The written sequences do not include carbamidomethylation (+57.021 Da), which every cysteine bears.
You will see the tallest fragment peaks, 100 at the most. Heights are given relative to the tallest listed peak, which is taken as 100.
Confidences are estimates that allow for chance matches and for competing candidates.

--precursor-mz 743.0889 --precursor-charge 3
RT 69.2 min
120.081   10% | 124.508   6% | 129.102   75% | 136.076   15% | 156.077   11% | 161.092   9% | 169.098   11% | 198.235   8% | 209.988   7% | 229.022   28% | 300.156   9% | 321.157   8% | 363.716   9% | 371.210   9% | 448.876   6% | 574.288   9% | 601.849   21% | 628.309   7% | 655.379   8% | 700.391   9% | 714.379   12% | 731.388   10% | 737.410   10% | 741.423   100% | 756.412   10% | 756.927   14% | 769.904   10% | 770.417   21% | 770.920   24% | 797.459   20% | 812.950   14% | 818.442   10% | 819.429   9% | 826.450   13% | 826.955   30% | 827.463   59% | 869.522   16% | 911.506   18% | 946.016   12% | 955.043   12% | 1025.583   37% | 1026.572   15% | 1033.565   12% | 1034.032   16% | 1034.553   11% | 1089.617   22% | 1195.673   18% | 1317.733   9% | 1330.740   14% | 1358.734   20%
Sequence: RIASQVAALDLGYKPGVEAIR [90%]
PTMs: none | Chemical formula: C99H167N29O29 | Matched intensity: 45% | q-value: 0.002 | From protein: NADH-ubiquinone oxidoreductase 75 kDa subunit, mitochondrial (NDUFS1, P28331) | Species: Homo sapiens | Neutral mass: 2226.245 Da | Specificity: one end was not made by the enzyme
Fragment annotation: [(741.42, "y7"), (371.21, "y7^2"), (869.52, "y8"), (1089.62, "y10"), (601.85, "y11^2"), (1317.73, "y12"), (655.38, "b6"), (363.72, "b7^2"), (797.46, "b8"), (1025.58, "b10"), (1195.67, "b12"), (1358.73, "b13"), (827.46, "y16-H2O^2"), (1330.74, "a13"), (737.41, "p-NH3^3"), (300.16, "internal ALD"), (136.08, "Imm-Y")]

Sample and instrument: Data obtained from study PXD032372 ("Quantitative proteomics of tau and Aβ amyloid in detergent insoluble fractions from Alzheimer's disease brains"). The sample comes from Homo sapiens. Sample details: material: frontal cortex; clinical group: Alzheimer's disease. Protease: Lys-N. MS/MS on Orbitrap Eclipse, fragmentation by HCD.